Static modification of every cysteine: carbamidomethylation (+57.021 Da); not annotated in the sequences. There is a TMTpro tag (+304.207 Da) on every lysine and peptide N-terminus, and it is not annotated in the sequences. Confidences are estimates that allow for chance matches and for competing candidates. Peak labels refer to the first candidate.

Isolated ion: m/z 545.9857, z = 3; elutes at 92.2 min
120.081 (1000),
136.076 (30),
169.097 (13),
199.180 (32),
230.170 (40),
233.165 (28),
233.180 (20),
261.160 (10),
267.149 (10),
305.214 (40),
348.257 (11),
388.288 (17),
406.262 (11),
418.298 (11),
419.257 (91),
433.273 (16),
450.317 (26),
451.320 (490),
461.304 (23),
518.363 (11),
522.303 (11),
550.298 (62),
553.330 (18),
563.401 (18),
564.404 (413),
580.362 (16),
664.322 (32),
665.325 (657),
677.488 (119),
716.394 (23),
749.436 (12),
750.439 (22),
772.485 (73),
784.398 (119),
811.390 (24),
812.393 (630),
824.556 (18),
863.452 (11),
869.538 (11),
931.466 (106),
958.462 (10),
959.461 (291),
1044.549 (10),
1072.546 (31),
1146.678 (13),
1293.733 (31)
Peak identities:
| m/z | ion |
|---|---|
| 451.32 | y1 +K |
| 564.40 | y2 +L |
| 677.49 | y3 +L |
| 824.56 | y4 +F |
| 419.26 | b1 +N |
| 550.30 | b2 +M |
| 665.33 | b3 +D |
| 812.39 | b4 +F |
| 959.46 | b5 +F |
| 1072.55 | b6 +L |
| 522.30 | a2 |
| 784.40 | a4 |
| 931.47 | a5 |
| 1044.55 | a6 |
| 233.17 | internal FL-CO |
| 261.16 | internal FL |
| 120.08 | imm. F |
| 305.21 | whole tag |
Proposed peptide: NMDFFLLK [0.99]
Mods: only the fixed ones | Mass error: +0.1 ppm | Explained intensity: 88% | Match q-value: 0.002 | Neutral mass: 1634.935 Da | Peptide ends: one end was not made by the enzyme | Order taken from the database: none

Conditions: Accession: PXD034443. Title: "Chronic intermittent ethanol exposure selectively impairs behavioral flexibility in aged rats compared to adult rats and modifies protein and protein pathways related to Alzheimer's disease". The sample is from Rattus norvegicus. The sample: material: hippocampus; time: young adult (8 weeks old at start); tmt mix: ethanol gavage and water gavage rats; fraction: 17. The protease here was trypsin. The mass spectrometer was Q Exactive HF.